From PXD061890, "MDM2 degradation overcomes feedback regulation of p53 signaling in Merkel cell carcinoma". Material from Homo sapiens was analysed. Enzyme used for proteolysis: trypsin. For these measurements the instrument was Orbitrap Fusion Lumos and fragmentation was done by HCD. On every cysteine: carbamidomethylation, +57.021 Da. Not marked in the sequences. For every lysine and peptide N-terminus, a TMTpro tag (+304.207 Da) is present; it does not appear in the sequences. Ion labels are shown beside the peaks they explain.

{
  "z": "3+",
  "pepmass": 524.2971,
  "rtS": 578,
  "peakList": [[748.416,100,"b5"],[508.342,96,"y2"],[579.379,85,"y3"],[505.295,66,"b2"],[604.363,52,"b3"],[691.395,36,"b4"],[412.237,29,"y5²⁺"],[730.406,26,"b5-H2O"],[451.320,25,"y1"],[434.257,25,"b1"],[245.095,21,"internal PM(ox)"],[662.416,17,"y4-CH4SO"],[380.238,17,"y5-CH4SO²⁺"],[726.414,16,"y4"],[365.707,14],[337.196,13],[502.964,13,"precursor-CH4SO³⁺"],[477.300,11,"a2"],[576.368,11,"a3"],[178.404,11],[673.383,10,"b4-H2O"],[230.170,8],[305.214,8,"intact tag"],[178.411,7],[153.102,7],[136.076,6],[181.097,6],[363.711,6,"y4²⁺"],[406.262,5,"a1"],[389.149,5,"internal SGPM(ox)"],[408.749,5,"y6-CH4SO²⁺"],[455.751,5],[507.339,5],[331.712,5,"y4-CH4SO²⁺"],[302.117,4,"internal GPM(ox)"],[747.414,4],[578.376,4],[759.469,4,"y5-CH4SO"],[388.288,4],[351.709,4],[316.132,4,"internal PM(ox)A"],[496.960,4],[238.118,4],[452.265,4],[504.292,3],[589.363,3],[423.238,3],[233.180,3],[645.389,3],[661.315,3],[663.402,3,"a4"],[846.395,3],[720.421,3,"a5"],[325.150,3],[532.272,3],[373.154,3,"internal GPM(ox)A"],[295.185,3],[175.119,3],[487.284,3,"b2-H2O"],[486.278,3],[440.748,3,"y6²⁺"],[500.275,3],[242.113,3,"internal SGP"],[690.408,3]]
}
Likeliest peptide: EAVSGPM(ox)AGK
Match confidence: 99%
Other candidates: none in contention
Molecular formula: C55[13C]14H117N13[15N]4O21S
Calculated monoisotopic mass: 1569.8682 Da
Mass error: +0.8 ppm
Intensity explained: 83%
Protein: Uncharacterized protein FLJ45252 (Q6ZSR9)
Protein's organism: Homo sapiens
Measured neutral mass: 1569.869 Da